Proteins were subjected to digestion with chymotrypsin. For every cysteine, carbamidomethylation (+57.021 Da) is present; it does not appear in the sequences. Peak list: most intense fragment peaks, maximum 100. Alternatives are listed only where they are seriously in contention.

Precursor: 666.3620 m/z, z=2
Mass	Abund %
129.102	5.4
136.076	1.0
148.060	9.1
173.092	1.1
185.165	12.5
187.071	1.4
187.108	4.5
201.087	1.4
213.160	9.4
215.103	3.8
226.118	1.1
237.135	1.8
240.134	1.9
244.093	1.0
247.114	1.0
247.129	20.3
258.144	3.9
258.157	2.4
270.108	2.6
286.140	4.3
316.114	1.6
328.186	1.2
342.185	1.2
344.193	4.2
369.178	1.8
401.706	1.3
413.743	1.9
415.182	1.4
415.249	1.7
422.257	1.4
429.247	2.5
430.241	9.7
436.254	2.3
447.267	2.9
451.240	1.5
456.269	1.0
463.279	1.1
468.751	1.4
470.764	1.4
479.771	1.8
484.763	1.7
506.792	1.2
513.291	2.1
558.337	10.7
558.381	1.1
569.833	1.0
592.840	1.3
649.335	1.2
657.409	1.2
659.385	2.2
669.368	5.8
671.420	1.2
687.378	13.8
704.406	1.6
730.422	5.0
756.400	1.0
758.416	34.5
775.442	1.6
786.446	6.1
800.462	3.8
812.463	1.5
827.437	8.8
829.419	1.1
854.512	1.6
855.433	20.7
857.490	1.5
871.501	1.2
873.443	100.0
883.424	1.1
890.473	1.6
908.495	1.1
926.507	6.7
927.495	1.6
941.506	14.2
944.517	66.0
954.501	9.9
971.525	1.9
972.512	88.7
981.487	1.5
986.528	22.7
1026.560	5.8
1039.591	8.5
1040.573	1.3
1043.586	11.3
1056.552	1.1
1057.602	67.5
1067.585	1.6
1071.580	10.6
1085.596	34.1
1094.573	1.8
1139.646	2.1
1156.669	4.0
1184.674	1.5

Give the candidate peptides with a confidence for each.
TRATKEADVIVE
Reliability: 99%

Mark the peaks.
y1 = 148.06; int(AT) = 173.09; int(VI-CO) = 185.17; int(AD) = 187.07; int(DV-CO) = 187.11; int(EA) = 201.09; int(VI) = 213.16; int(DV) = 215.10; int(KE-H2O) = 240.13; y2 = 247.13; int(KE) = 258.14; b2 = 258.16; int(ADV) = 286.14; int(EAD) = 316.11; int(DVI) = 328.19; b6 2+ = 344.19; int(EADV) = 415.18; b4 = 430.24; b5 = 558.34; b11 2+ = 592.84; a6 = 659.39; b6-H2O = 669.37; b6 = 687.38; a7 = 730.42; b7 = 758.42; b8-H2O = 855.43; b8 = 873.44; a9 = 944.52; b9-H2O = 954.50; b9 = 972.51; y10-H2O = 1056.55; a10 = 1057.60; b10-H2O = 1067.59; b10 = 1085.60; a11 = 1156.67; b11 = 1184.67

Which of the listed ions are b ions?
b2, b4, b5, b6, b7, b8, b9, b10 and b11.

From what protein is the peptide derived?
Small ribosomal subunit protein eS25 (rps-25, P52821), residues 106 to 117.

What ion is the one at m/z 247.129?
m/z 247.129: y2, the last 2 residues (VE), charge 1+.

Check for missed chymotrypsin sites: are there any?
Count: 0.